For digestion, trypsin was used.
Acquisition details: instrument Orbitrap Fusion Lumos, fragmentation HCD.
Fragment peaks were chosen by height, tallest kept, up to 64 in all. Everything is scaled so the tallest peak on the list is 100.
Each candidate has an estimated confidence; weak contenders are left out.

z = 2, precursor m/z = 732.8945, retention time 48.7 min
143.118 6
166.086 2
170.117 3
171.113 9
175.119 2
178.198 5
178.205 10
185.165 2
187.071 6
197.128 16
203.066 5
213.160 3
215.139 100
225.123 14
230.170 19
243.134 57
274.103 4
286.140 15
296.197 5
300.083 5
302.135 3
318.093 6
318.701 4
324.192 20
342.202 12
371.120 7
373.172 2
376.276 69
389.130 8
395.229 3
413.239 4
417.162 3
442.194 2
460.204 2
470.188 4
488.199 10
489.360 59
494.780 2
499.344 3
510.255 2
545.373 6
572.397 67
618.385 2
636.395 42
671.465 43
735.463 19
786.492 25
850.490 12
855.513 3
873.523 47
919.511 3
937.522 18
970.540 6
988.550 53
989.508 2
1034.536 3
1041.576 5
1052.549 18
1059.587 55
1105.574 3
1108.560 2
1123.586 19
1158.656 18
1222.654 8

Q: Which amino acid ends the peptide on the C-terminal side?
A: Lysine [K].

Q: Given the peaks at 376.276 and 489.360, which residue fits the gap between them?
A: Observed difference: 113.084. Matching residue: leucine or isoleucine (L/I). Residue mass: 113.084.

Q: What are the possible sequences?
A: EIVADSDVM(+15.99)LK(+229.16) (confidence 99%)

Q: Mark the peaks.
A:
376.276: y1
489.360: y2
636.395: y3
735.463: y4
850.490: y5
937.522: y6
1052.549: y7
1123.586: y8
1222.654: y9
243.134: b2
342.202: b3
413.239: b4
572.397: y3-CH4SO
618.385: y3-H2O
671.465: y4-CH4SO
786.492: y5-CH4SO
873.523: y6-CH4SO
919.511: y6-H2O
988.550: y7-CH4SO
1034.536: y7-H2O
1059.587: y8-CH4SO
1105.574: y8-H2O
1158.656: y9-CH4SO
225.123: b2-H2O
324.192: b3-H2O
395.229: b4-H2O
510.255: b5-H2O
215.139: a2
143.118: int(VA-CO)
171.113: int(VA)
185.165: int(IV-CO)
187.071: int(AD)
203.066: int(DS)
213.160: int(IV)
274.103: int(ADS)
286.140: int(VAD)
300.083: int(DSD-H2O)
302.135: int(SDV)
318.093: int(DSD)
373.172: int(VADS)
389.130: int(ADSD)
417.162: int(DSDV)
230.170: tag ion